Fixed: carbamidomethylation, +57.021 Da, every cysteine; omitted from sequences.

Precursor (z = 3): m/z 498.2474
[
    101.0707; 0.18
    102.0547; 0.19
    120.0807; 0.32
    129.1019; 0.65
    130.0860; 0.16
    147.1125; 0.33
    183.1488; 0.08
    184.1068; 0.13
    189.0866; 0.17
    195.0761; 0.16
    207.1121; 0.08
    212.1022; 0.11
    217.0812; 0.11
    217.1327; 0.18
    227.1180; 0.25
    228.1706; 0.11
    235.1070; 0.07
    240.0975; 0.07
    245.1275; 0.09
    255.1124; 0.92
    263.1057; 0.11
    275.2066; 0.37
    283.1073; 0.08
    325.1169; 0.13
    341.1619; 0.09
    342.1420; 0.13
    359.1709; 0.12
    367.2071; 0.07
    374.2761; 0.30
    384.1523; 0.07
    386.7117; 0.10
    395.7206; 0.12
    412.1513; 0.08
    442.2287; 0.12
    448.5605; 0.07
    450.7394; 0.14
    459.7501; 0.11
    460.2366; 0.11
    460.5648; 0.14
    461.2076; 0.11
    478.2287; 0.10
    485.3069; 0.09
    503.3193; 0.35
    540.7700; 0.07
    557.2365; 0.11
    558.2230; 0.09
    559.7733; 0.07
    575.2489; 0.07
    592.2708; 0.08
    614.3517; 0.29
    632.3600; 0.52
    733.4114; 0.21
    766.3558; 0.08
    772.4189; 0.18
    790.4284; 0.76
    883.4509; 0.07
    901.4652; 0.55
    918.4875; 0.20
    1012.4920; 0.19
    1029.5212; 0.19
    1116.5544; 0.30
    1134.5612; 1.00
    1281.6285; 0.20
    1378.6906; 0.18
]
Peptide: NPFSEQGTEEVKK
Confidence: confident
Mass error: -0.1 ppm; Share of listed intensity explained: 77%; Bond coverage: 11 of 12; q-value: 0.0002; Order taken from the database: S4-E5
Marked peaks: 1134.5612: y10, 790.4284: y7, 129.1019: y1-H2O, 901.4652: y8-NH3, 632.3600: y5, 275.2066: y2, 503.3193: y4, 147.1125: y1, 120.0807: imm. F, 1116.5544: y10-H2O, 374.2761: y3, 614.3517: y5-H2O, 733.4114: y6, 1281.6285: y11, 918.4875: y8, 102.0547: imm. E, 1029.5212: y9-H2O, 101.0707: imm. Q, 217.1327: PF-CO internal, 1378.6906: y12, 772.4189: y7-H2O, 189.0866: SE-CO internal, 130.0860: y1-NH3, 195.0761: b2-NH3, 450.7394: y8-H2O++, 184.1068: a2, 342.1420: b3-NH3, 395.7206: y7++, 359.1709: b3, 217.0812: SE internal, 557.2365: b5-H2O, 459.7501: y8++, 228.1706: VK internal, 212.1022: b2, 386.7117: y7-H2O++, 485.3069: y4-H2O, 245.1275: PF internal, 558.2230: b5-NH3, 341.1619: b3-H2O, 207.1121: FS-CO internal, 575.2489: b5, 235.1070: FS internal, 367.2071: y6++

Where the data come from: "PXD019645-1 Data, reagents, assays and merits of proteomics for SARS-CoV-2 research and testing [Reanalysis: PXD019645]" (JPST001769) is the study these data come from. The protease used was trypsin. Measured on Orbitrap Fusion Lumos.